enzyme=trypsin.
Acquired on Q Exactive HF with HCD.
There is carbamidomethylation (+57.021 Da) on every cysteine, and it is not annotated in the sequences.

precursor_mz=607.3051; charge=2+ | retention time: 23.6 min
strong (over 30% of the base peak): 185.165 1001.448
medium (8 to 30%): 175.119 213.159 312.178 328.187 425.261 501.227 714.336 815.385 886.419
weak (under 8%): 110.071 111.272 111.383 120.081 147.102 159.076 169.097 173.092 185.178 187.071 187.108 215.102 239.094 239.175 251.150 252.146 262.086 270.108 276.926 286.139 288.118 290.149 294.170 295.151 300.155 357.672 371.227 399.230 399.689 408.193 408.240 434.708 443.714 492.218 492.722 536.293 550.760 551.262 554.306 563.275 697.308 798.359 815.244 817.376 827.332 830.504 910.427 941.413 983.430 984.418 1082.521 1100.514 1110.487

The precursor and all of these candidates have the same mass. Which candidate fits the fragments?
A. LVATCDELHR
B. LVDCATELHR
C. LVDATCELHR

Candidate C. Matches (b and y ions) = 9 for A, 12 for B and 16 for C.

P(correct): 99%
Annotation:
175.119  y1
312.178  y2
425.261  y3
554.306  y4
714.336  y5
357.672  y5²⁺
815.385  y6
408.193  y6²⁺
886.419  y7
443.714  y7²⁺
1001.448  y8
501.227  y8²⁺
1100.514  y9
550.760  y9²⁺
213.159  b2
328.187  b3
295.151  y2-NH3
408.240  y3-NH3
536.293  y4-H2O
697.308  y5-NH3
798.359  y6-NH3
434.708  y7-H2O²⁺
983.430  y8-H2O
984.418  y8-NH3
492.218  y8-H2O²⁺
185.165  a2
159.076  internal DA-CO
173.092  internal AT
187.071  internal DA
187.108  internal VD-CO
215.102  internal VD
251.150  internal LH
262.086  internal TC
270.108  internal DAT-H2O
286.139  internal VDA
288.118  internal DAT
110.071  imm H
492.722  y8-H2O²⁺ iso1
551.262  y9²⁺ iso1